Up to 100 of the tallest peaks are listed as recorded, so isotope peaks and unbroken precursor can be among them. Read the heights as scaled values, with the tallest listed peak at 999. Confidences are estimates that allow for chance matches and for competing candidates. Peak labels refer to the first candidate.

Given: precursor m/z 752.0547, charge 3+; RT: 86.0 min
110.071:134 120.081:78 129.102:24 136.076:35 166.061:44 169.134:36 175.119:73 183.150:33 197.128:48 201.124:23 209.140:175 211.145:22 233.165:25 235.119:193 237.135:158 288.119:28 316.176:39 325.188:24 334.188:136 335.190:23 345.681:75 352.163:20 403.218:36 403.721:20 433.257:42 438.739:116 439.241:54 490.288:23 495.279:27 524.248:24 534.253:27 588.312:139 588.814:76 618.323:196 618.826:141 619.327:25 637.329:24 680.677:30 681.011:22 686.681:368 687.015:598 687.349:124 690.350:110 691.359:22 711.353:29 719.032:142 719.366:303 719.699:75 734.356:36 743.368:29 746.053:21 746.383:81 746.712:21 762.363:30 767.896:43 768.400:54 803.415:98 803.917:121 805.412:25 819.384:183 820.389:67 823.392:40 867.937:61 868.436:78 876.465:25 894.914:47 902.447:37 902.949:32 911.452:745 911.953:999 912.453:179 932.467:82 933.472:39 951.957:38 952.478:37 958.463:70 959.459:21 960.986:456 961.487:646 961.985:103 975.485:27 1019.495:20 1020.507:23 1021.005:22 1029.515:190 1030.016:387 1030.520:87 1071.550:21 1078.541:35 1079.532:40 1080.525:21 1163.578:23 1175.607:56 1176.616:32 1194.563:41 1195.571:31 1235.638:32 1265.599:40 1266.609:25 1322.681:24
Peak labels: 175.119 (y(1) +R); 690.350 (y(5)); 345.681 (y(5) 2+); 975.485 (y(8) +GLD); 1235.638 (y(10) +FI); 618.323 (y(10) 2+); 711.353 (y(12) 2+ +AD); 767.896 (y(13) 2+ +L); 803.415 (y(14) 2+ +A); 867.937 (y(15) 2+ +E); 911.452 (y(16) 2+ +S); 960.986 (y(17) 2+ +V); 1029.515 (y(18) 2+ +H); 686.681 (y(18) 3+); 719.032 (y(19) 3+ +P); 197.128 (b(2) +VP); 334.188 (b(3) +H); 433.257 (b(4) +V); 911.953 (b(17) 2+); 958.463 (y(8)-NH3); 1071.550 (y(9)-NH3); 902.447 (y(16)-H2O 2+); 952.478 (y(17)-NH3 2+); 1020.507 (y(18)-H2O 2+); 316.176 (b(3)-H2O); 169.134 (a(2)); 746.053 (prec-H2O 3+); 746.383 (prec-NH3 3+); 209.140 (int HV-CO); 235.119 (int PH); 237.135 (int HV); 288.119 (int SEA); 110.071 (imm. H); 120.081 (imm. F); 335.190 (b(3) 13C); 618.826 (y(10) 2+ 13C); 619.327 (y(10) 2+ 13C2); 687.015 (y(18) 3+ 13C); 687.349 (y(18) 3+ 13C2); 691.359 (y(5) 13C); 719.366 (y(19) 3+ 13C); 719.699 (y(19) 3+ 13C2); 746.712 (prec-NH3 3+ 13C); 768.400 (y(13) 2+ 13C); 803.917 (y(14) 2+ 13C); 868.436 (y(15) 2+ 13C); 902.949 (y(16)-H2O 2+ 13C); 912.453 (b(17) 2+ 13C); 959.459 (y(8)-NH3 13C); 961.487 (y(17) 2+ 13C); 961.985 (y(17) 2+ 13C2); 1021.005 (y(18)-H2O 2+ 13C); 1030.016 (y(18) 2+ 13C); 1030.520 (y(18) 2+ 13C2)
Putative peptide: VPHVSEALADFIGLDEETRR, secure
Formula: C98H156N28O33; Precursor error: +1.5 ppm; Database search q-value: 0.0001; Source protein: Serine/threonine-protein kinase WNG1 (ROP35, A0A7J6K7Y0); Taxon: Toxoplasma gondii; Precursor neutral mass: 2253.142 Da; Stretches of unproven order: A9-D10, F11-I12, G13-D15, T18-R19

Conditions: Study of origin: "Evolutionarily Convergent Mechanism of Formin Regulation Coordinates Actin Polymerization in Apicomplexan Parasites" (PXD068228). Organism: Toxoplasma gondii ME49. Recorded for this sample: strain: ME49; extract: in-gel tryptic digest. The protein sample was treated with trypsin for digestion. The spectra were recorded on Orbitrap Eclipse.